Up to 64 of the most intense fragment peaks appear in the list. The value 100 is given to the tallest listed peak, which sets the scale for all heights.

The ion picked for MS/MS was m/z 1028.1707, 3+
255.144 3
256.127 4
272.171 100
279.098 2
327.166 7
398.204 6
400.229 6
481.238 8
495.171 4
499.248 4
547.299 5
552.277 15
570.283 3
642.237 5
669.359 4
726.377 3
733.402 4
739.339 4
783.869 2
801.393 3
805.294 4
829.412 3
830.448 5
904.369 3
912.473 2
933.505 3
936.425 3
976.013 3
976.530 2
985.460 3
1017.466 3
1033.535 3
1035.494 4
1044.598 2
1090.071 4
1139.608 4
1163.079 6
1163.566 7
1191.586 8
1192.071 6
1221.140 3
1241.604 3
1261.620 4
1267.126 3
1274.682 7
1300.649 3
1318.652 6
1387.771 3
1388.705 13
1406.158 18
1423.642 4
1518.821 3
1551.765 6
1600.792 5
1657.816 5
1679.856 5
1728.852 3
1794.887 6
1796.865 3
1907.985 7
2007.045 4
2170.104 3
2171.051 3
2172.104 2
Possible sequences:
1. YDTDFYVLDKYPLAVRPFYTMPDPR: 0.90
Modifications: none; Formula: C146H208N32O40S; Calculated monoisotopic mass: 3081.4946 Da; Cleavages seen: 9 of 24; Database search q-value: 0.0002; From protein: Aspartate--tRNA ligase, cytoplasmic (Dars1, Q922B2); Protein's organism: Mus musculus; Order not fixed by the main ion series: Y1-D2, T3-D4, K10-Y11, P12-D23, P24-R25
Annotation: 255.144 [y2-NH3], 272.171 [y2], 279.098 [b2], 495.171 [b4], 642.237 [b5], 805.294 [b6], 830.448 [y14 2+], 904.369 [b7], 976.013 [y16 2+], 1017.466 [b8], 1033.535 [y17 2+], 1090.071 [y18 2+], 1139.608 [y19 2+], 1221.140 [y20 2+], 1261.620 [y10-H2O], 1406.158 [b23 2+], 1423.642 [b11]

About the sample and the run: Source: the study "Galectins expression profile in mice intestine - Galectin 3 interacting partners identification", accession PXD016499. The analysed material came from Mus musculus. Recorded for this sample: strain: C57BL/6; material: jejunum enterocytes. Digestion protease: trypsin. The peptide ions were fragmented by HCD.